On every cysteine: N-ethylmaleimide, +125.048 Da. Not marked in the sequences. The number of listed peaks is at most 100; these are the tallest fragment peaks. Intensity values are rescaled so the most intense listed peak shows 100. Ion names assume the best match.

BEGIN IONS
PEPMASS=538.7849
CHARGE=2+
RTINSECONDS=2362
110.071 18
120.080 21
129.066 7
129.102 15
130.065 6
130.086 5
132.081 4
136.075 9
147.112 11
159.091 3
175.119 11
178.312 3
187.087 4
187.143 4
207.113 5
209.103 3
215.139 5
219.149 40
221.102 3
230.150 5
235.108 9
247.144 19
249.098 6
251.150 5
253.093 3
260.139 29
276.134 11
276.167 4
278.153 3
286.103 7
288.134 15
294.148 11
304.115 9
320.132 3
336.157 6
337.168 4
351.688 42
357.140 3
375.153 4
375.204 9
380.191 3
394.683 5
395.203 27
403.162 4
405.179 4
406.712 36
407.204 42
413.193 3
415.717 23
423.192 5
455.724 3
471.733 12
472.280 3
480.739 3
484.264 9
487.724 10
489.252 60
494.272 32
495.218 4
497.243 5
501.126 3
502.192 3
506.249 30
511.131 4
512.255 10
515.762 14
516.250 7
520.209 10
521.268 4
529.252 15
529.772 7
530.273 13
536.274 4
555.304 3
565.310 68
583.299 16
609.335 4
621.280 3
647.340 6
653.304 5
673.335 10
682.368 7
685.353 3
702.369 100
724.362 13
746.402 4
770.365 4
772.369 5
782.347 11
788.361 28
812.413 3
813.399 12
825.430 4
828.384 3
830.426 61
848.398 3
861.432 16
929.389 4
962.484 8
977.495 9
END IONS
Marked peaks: 110.07 (imm. H); 120.08 (imm. F); 136.08 (imm. Y); 175.12 (y1); 209.10 (internal HA); 219.15 (a2); 247.14 (b2); 276.13 (internal FQ); 351.69 (y6++); 375.20 (b3); 395.20 (y3); 407.20 (y7-NH3++); 413.19 (internal FQH); 415.72 (y7++); 480.74 (y8-NH3++); 489.25 (y8++); 494.27 (y4); 530.27 (parent-NH3++); 555.30 (a5); 565.31 (y5); 583.30 (b5); 682.37 (b6); 702.37 (y6); 813.40 (y7-NH3); 830.43 (y7); 977.50 (y8)
Shortlist:
#1 VFQHAVGYR: 99%
Mods: none; Molecular formula: C50H73N15O12; Calculated mass: 1075.5563 Da; Precursor error: -1.0 ppm; Explained intensity: 55%; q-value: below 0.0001; Termini: one end was not made by the enzyme

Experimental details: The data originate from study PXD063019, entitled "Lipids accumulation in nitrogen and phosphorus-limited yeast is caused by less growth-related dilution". The study covers Yarrowia lipolytica and Rhodotorula toruloides. The study tests whether lipid accumulation in nitrogen- or phosphorus-limited oleaginous yeasts comes from higher lipid biosynthetic flux or from less dilution by growth, using 13C-glucose tracing and quantitative proteomics in Rhodotorula toruloides and Yarrowia lipolytica. These runs are label-free, absolute-quantification proteomics of R. toruloides lysate spiked with the UPS2 standard and fractionated by reverse-phase HPLC. Sample conditions: strain: IFO0880; material: cells; method: label-free data-dependent acquisition, Orbitrap Fusion Lumos. Proteins were cut into peptides with trypsin. Fragmentation method: HCD.